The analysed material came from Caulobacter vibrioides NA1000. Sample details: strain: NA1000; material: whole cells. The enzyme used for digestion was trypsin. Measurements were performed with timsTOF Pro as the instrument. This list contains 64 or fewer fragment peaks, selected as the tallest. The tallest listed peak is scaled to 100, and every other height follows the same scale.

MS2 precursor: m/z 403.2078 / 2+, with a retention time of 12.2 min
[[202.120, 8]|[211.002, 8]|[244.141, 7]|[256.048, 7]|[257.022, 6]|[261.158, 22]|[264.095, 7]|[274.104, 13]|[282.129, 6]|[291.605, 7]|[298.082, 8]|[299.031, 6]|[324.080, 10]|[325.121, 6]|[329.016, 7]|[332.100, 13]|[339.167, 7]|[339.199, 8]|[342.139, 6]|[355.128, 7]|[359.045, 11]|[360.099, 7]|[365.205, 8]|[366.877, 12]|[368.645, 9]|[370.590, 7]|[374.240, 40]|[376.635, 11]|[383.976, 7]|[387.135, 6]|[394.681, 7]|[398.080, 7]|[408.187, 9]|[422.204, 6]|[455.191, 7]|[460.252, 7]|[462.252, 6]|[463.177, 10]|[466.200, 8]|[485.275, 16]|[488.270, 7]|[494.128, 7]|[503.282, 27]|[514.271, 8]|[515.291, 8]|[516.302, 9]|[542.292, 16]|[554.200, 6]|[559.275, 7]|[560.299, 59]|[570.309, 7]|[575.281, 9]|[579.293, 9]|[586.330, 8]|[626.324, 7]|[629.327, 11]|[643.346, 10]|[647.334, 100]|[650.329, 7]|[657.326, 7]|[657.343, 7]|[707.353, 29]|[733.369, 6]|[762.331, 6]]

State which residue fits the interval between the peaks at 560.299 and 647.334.
Here the gap is 87.035, a match for serine (S) with its residue mass of 87.032.

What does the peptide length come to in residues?
A total of 9 residues.

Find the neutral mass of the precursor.
804.401 Da, from (m/z − 1.00728) × 2.

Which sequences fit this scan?
SASGELGGK
Confidence: 0.99
Lower-ranked matches: none close

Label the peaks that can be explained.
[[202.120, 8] unknown|[211.002, 8] unknown|[244.141, 7] unknown|[256.048, 7] unknown|[257.022, 6] unknown|[261.158, 22] y3|[264.095, 7] unknown|[274.104, 13] int(SGE)|[282.129, 6] unknown|[291.605, 7] unknown|[298.082, 8] unknown|[299.031, 6] unknown|[324.080, 10] unknown|[325.121, 6] unknown|[329.016, 7] unknown|[332.100, 13] unknown|[339.167, 7] unknown|[339.199, 8] unknown|[342.139, 6] unknown|[355.128, 7] unknown|[359.045, 11] unknown|[360.099, 7] unknown|[365.205, 8] unknown|[366.877, 12] unknown|[368.645, 9] unknown|[370.590, 7] unknown|[374.240, 40] y4|[376.635, 11] unknown|[383.976, 7] unknown|[387.135, 6] unknown|[394.681, 7] unknown|[398.080, 7] unknown|[408.187, 9] unknown|[422.204, 6] unknown|[455.191, 7] unknown|[460.252, 7] unknown|[462.252, 6] unknown|[463.177, 10] unknown|[466.200, 8] unknown|[485.275, 16] y5-H2O|[488.270, 7] unknown|[494.128, 7] unknown|[503.282, 27] y5|[514.271, 8] unknown|[515.291, 8] unknown|[516.302, 9] unknown|[542.292, 16] y6-H2O|[554.200, 6] unknown|[559.275, 7] unknown|[560.299, 59] y6|[570.309, 7] unknown|[575.281, 9] unknown|[579.293, 9] unknown|[586.330, 8] unknown|[626.324, 7] unknown|[629.327, 11] y7-H2O|[643.346, 10] unknown|[647.334, 100] y7|[650.329, 7] unknown|[657.326, 7] unknown|[657.343, 7] unknown|[707.353, 29] unknown|[733.369, 6] unknown|[762.331, 6] unknown]

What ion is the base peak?
What appears at m/z 647.334 is y7, namely the last 7 residues (SGELGGK), charge 1+.

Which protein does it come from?
Myo-inositol 2-dehydrogenase IdhA (idhA, A0A0H3C7V9), residues 103 to 111.

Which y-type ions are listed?
y3, y4, y5, y6 and y7.

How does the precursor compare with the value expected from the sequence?
By calculation the m/z is 403.2061, which means an error of +4.1 ppm.